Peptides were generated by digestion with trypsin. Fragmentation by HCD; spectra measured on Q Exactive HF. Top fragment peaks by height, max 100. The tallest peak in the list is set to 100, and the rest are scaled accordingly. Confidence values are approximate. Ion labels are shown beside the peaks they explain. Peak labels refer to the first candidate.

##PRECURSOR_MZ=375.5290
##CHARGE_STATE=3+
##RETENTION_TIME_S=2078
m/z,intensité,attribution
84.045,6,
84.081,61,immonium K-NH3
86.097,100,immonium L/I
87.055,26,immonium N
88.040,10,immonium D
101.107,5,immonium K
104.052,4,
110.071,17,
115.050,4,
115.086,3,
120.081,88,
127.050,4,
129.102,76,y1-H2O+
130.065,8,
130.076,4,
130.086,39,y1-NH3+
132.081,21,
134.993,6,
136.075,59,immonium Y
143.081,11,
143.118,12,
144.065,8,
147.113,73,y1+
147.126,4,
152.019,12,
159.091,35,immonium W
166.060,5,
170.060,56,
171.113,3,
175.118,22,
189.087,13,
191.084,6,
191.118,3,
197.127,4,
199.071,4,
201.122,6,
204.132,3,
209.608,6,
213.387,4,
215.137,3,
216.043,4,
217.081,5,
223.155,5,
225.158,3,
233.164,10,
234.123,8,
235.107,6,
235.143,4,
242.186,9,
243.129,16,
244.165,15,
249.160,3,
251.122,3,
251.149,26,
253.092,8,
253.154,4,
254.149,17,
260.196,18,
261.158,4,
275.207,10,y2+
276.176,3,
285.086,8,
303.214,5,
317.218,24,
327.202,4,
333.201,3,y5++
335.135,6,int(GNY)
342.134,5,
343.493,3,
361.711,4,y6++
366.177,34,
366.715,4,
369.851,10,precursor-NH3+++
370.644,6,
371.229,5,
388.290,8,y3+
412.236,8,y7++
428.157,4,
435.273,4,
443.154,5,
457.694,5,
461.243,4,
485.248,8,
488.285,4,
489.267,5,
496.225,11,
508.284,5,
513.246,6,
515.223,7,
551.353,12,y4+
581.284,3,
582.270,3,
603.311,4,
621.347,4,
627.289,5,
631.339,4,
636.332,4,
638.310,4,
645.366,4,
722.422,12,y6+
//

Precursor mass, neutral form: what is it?
1123.565 Da; that is (m/z − 1.00728) times 3.

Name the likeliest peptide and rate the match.
#1 WDTGNYLKK (99%)

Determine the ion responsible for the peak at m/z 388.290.
Assignment for m/z 388.290: y3+, i.e. the last 3 residues (LKK), charge 1+.

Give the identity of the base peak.
m/z 86.097 = immonium L/I; the immonium ion of leucine or isoleucine.

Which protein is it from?
Ig-like domain-containing protein (V1I91_05400, A0ABU7IR98, Maribacter cobaltidurans), residues 501 to 509.

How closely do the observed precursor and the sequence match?
The computed m/z is 375.5293; the error is therefore -0.9 ppm.